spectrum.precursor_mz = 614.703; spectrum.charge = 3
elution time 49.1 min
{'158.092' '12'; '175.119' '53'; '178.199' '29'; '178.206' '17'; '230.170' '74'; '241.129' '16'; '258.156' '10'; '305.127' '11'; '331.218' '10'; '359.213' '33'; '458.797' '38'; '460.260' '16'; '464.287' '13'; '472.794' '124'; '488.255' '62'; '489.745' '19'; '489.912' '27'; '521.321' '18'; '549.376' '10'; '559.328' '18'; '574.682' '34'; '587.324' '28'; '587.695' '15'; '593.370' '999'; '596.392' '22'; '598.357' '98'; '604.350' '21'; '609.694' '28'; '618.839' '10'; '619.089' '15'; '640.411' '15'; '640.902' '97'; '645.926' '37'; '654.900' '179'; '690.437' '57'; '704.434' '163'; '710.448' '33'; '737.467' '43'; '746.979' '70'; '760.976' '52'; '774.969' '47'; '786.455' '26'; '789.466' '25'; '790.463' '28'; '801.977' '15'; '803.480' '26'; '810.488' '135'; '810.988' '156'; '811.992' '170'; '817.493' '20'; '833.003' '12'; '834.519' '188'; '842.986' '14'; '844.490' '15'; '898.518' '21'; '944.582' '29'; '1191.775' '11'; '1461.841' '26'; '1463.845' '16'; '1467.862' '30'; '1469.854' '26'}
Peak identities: 175.12 -> y1, 898.52 -> y8, 359.21 -> b1, 488.26 -> b2, 587.32 -> b3, 944.58 -> b4, 472.79 -> b4++, 521.32 -> b5++, 598.36 -> b7++, 654.90 -> b8++, 704.43 -> b9++, 760.98 -> b10++, 158.09 -> y1-NH3, 258.16 -> y2-CH4SO, 305.13 -> y2-NH3, 640.41 -> y6-CH4SO, 737.47 -> y7-CH4SO, 834.52 -> y8-CH4SO, 1191.78 -> y9-CH4SO, 331.22 -> a1, 460.26 -> a2, 559.33 -> a3, 593.37 -> p-CH4SO+++, 464.29 -> PPGIV internal, 230.17 -> cleaved tag
Match: (tmt)-EEVK(tmt)PPGIVIM(ox)R
Reliability: very high, 99%
Lower-ranked matches: none close
Mods: a TMT 6/10/11-plex tag on the N-terminus, a TMT 6/10/11-plex tag on K4 and oxidation on M11
Formula: C77[13C]8H146N18[15N]2O22S
Matched intensity: 62%
Measured neutral mass: 1841.087 Da
Order not shown by the fragments: P6-G7

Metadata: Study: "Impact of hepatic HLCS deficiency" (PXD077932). Sample species: Mus musculus. Recorded for this sample: run type: fraction series; material: liver; genotype: Hlcs floxed; time: 24 h fasted; tmt mix: eGFP-injected control and iCre-injected Hlcs liver knockout; fraction: 3. The peptides result from digestion with trypsin. MS/MS on Orbitrap Fusion Lumos, fragmentation by HCD.